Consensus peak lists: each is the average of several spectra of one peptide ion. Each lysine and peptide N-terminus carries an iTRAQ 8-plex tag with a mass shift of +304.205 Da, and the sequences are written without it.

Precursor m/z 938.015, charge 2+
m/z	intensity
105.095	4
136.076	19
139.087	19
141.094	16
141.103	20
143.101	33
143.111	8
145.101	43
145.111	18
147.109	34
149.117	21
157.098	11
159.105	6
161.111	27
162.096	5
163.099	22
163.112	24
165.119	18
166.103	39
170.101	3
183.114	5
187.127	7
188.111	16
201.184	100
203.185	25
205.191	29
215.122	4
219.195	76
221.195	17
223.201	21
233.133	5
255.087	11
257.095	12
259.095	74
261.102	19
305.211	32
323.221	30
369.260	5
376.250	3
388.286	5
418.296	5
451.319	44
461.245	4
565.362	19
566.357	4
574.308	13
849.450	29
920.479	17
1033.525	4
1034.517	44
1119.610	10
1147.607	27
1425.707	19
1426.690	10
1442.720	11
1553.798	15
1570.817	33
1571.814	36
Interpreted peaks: 451.32 -> y1, 565.36 -> y2, 849.45 -> b5, 920.48 -> b6, 1034.52 -> b7, 1147.61 -> b8, 1119.61 -> a8, 136.08 -> imm Y, 305.21 -> tag ion, 566.36 -> y2 13C
Candidate sequences:
1) Q(pyro)VYGNANLYNK, 99%
Elemental formula: C71[13C]14H131N21[15N]2O24
Calculated monoisotopic mass: 1874.0148 Da
Explained intensity: 20%
Bonds covered: 6 of 10
Residues whose order the peaks leave open: Q1-N5

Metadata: This one is from Escherichia coli. Peptides were fragmented with HCD.